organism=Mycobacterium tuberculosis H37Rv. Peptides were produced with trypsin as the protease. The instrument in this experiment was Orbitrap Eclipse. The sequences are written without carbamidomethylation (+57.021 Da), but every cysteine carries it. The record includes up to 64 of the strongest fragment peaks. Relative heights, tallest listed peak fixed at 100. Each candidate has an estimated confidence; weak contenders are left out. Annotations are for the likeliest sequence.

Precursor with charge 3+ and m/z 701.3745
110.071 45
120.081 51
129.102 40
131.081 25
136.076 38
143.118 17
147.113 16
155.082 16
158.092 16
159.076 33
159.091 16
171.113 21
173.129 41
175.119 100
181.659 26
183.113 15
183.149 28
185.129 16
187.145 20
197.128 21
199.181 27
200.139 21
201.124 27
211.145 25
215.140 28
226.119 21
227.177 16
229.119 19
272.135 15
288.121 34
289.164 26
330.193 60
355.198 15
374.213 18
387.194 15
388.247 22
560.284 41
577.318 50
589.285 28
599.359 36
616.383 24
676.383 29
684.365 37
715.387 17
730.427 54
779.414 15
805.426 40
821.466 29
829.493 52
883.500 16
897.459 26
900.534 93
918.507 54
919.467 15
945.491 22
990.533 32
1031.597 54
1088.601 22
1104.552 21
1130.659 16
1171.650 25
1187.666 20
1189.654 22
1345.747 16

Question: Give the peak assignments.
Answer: 131.081 = a2, 158.092 = y1-NH3, 159.076 = b2, 175.119 = y1, 288.121 = b3, 387.194 = b4, 599.359 = y5-NH3, 616.383 = y5, 730.427 = y6, 829.493 = y7, 883.500 = y8-NH3, 900.534 = y8, 1187.666 = y11, 1345.747 = y13

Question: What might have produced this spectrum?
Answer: SAEVADAIGTSTVAVNSLLQR
Estimated probability: 99%
Lower-ranked matches: none in contention

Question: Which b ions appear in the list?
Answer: b2, b3 and b4.

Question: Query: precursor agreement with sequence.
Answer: Compared with the calculated m/z (701.3744), the error amounts to +0.1 ppm.